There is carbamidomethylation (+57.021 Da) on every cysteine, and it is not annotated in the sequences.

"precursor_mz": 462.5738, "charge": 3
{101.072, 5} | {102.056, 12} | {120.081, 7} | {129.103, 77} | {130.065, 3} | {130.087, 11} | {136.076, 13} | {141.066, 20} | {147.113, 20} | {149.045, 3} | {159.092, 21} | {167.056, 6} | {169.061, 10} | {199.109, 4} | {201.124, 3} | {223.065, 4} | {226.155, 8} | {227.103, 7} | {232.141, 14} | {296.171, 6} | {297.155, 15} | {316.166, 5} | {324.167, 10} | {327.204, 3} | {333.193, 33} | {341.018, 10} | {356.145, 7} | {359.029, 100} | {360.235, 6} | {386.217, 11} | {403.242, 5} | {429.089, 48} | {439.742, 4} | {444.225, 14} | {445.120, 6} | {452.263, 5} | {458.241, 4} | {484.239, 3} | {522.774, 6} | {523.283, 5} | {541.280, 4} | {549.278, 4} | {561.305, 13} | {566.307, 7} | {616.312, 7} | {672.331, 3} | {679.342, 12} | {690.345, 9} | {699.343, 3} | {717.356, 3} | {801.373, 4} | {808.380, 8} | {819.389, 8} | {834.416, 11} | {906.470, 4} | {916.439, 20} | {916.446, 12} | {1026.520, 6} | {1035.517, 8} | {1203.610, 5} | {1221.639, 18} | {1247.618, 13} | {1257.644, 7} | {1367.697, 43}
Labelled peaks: [(147.113, "y1"), (333.193, "y2"), (561.305, "y4"), (690.345, "y5"), (819.389, "y6"), (916.439, "y7"), (522.774, "y8^2"), (1257.644, "y11"), (129.103, "y1-H2O"), (130.087, "y1-NH3"), (316.166, "y2-NH3"), (444.225, "y3-H2O"), (672.331, "y5-H2O"), (801.373, "y6-H2O"), (1026.520, "y8-H2O"), (169.061, "b2-NH3"), (324.167, "b4-H2O"), (452.263, "b5-H2O"), (679.342, "b7-NH3"), (808.380, "b8-NH3"), (906.470, "b9-H2O"), (1035.517, "b10-H2O"), (101.072, "a1"), (356.145, "internal PEE"), (484.239, "internal KPEE"), (102.056, "imm(E)"), (159.092, "imm(W)")]
Putative IDs:
* QGGVKPEEVEWK: 99%
Mods: none | Elemental formula: C62H96N16O20 | Monoisotopic mass: 1384.6987 Da | Matched intensity: 44% | Bonds covered: 8 of 11 | Neutral mass: 1384.700 Da | Order not shown by the fragments: G2-V4, V9-E10

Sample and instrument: The sample was sourced from Enterobacter cloacae. The sample: strain: ATCC 23355; material: cell lysate; extract: streptavidin enrichment of click-labelled proteins. The proteins underwent trypsin digestion. MS instrument: Q Exactive Plus. The software merged each recognised isotope cluster into one peak at charge 1.